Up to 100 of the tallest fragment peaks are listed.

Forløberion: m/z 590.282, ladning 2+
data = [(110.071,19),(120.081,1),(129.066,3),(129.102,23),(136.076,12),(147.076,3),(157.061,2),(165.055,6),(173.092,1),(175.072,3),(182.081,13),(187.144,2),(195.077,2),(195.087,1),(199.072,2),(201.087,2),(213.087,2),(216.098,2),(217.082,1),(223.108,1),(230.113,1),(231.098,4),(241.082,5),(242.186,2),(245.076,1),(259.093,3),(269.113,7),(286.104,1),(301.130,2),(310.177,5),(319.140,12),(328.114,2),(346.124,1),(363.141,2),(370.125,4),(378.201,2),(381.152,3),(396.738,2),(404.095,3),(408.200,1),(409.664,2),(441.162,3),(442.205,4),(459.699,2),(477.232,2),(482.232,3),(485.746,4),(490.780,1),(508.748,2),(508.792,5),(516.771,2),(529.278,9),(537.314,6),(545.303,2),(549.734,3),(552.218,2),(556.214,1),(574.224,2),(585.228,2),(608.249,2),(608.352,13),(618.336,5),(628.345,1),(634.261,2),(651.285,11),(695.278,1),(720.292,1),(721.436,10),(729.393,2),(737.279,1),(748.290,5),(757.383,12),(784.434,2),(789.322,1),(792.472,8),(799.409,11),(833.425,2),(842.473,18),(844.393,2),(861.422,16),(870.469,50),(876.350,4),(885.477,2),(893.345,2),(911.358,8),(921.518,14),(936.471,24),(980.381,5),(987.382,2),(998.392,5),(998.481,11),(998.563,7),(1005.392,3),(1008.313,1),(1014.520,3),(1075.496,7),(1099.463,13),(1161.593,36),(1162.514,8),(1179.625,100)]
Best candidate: NEHGNVPLHY
Certainty: 0.99
Formula: C52H74N16O16; Matched intensity: 24%; Backbone bonds with an ion: 6 of 9; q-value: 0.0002; Neutral mass: 1178.549 Da
Peak identities: Imm-H at 110.071, Imm-Y at 136.076, y(1)+ at 182.081, a(2)+ at 216.098, y(2)-H2O+ at 301.130, y(2)+ at 319.140, b(3)-H2O+ at 363.141, b(3)+ at 381.152, int HGNV at 408.200, y(4)+ at 529.278, b(5)+ at 552.218, y(5)+ at 628.345, b(6)-NH3+ at 634.261, b(6)+ at 651.285, y(7)+ at 799.409, a(8)+ at 833.425, b(8)-NH3+ at 844.393, b(8)+ at 861.422, y(8)+ at 936.471, b(9)+ at 998.481
Looks chimeric with: EEEALASKRF, 2+, precursor 590.30. Ions: b(2)+ at 259.093, y(4)+ at 537.314, y(5)+ at 608.352, y(6)+ at 721.436, y(7)+ at 792.472, y(8)+ at 921.518, b(9)+ at 1014.520

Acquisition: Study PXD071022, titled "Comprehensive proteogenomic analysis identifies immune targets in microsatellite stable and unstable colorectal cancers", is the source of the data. The sample under study is from Homo sapiens. Experimental condition: material: primary tumor tissue (colon); clinical group: colorectal signet ring cell carcinoma; extract: HLA class I peptides (W6/32 immunoprecipitation). Digestion: none; peptides measured without protease treatment. Mass spectrometer used: Orbitrap Ascend.